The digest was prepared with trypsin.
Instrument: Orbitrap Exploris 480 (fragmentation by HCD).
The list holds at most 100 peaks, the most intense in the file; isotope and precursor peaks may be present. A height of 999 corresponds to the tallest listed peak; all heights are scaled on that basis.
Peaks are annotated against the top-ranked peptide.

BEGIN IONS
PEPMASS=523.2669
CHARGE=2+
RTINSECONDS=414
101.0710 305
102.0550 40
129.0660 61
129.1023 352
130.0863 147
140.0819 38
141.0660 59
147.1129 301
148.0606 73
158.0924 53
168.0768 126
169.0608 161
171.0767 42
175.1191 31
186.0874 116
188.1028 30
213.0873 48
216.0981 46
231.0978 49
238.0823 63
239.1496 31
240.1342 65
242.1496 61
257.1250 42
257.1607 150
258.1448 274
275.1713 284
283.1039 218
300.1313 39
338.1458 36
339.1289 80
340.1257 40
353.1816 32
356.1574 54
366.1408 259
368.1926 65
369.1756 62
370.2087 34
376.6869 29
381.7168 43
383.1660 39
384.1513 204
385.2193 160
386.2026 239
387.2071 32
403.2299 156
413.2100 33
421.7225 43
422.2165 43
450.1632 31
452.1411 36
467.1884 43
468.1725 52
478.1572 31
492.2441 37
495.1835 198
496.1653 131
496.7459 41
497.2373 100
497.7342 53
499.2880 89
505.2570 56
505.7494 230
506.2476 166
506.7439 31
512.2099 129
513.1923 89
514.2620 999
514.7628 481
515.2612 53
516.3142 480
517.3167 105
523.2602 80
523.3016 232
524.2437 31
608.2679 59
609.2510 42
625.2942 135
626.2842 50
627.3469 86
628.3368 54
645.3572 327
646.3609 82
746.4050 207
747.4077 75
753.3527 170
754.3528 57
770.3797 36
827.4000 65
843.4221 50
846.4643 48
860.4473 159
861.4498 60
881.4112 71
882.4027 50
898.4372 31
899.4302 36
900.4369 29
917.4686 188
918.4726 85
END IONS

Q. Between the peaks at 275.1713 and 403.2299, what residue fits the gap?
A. The spacing of 128.0586 matches glutamine (Q), whose residue mass is 128.0586.

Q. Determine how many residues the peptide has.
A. The peptide is 9 residues long.

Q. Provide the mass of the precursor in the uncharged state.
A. First m/z − 1.00728, then × 2: 1044.519 Da.

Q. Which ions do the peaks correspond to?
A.
- y1, 147.1129
- y2, 275.1713
- y3, 403.2299
- y4, 516.3142
- y5, 645.3572
- y6, 746.4050
- y7, 860.4473
- y8, 917.4686
- b2, 186.0874
- b3, 300.1313
- b8, 899.4302
- y1-H2O, 129.1023
- y1-NH3, 130.0863
- y2-H2O, 257.1607
- y2-NH3, 258.1448
- y3-H2O, 385.2193
- y3-NH3, 386.2026
- y4-NH3, 499.2880
- y5-H2O, 627.3469
- y5-NH3, 628.3368
- y7-NH3, 843.4221
- y7-H2O 2+, 421.7225
- y7-NH3 2+, 422.2165
- b2-H2O, 168.0768
- b2-NH3, 169.0608
- b3-NH3, 283.1039
- b4-H2O, 383.1660
- b4-NH3, 384.1513
- b5-H2O, 512.2099
- b5-NH3, 513.1923
- b6-H2O, 625.2942
- b6-NH3, 626.2842
- b7-H2O, 753.3527
- b8-H2O, 881.4112
- b8-NH3, 882.4027
- a1, 101.0710
- a2, 158.0924
- precursor-H2O 2+, 514.2620
- NT-CO internal, 188.1028
- TE-H2O internal, 213.0873
- NT internal, 216.0981
- TE internal, 231.0978
- LQ internal, 242.1496
- QQ internal, 257.1250
- LQQ internal, 370.2087
- Imm-E, 102.0550
- y3-NH3 isotope, 387.2071
- precursor-H2O 2+ isotope, 514.7628
- precursor-H2O 2+ 2nd isotope, 515.2612
- y4 isotope, 517.3167
- y5 isotope, 646.3609
- y6 isotope, 747.4077
- b7-H2O isotope, 754.3528
- y7 isotope, 861.4498
- b8 isotope, 900.4369
- y8 isotope, 918.4726

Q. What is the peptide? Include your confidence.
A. QGNTELQQK, high, 99%